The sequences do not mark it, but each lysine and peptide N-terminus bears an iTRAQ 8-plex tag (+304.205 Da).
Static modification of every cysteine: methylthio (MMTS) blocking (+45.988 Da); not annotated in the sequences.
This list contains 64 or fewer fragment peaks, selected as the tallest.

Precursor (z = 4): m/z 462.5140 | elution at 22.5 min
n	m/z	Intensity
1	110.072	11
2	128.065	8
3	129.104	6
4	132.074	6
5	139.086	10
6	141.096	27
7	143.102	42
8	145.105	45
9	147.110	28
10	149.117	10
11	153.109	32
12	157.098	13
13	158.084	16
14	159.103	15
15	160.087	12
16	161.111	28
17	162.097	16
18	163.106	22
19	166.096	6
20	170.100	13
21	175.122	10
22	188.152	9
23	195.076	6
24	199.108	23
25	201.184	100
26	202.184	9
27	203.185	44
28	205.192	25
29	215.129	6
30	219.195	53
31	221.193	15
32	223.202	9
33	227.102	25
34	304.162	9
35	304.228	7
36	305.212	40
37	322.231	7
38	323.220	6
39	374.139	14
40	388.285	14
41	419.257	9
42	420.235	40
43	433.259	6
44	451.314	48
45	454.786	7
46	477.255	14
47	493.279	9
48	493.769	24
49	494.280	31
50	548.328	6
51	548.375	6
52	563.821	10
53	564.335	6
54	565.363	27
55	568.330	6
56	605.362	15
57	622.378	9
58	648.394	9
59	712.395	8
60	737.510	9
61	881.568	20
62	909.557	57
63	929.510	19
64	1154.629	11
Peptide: DGKPEM[Oxidation]NK
Estimated probability: 0.99
Theoretical neutral mass: 1846.0387 Da | Protein: Unconventional myosin-VI (MYO6, Q9UM54) | Location: 862-869
Ions assigned:
mz,ion
305.212,intact tag
420.235,b(1)
451.314,y(1)
477.255,b(2)
548.328,y(2)-NH3
565.363,y(2)
568.330,b(5)²⁺
648.394,y(3)-CH4SO
712.395,y(3)
881.568,a(3)
909.557,b(3)

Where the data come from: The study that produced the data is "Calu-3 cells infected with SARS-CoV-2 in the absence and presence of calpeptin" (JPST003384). Organism: Homo sapiens. Protein cleavage by trypsin. What were the spectra measured on? TripleTOF 5600.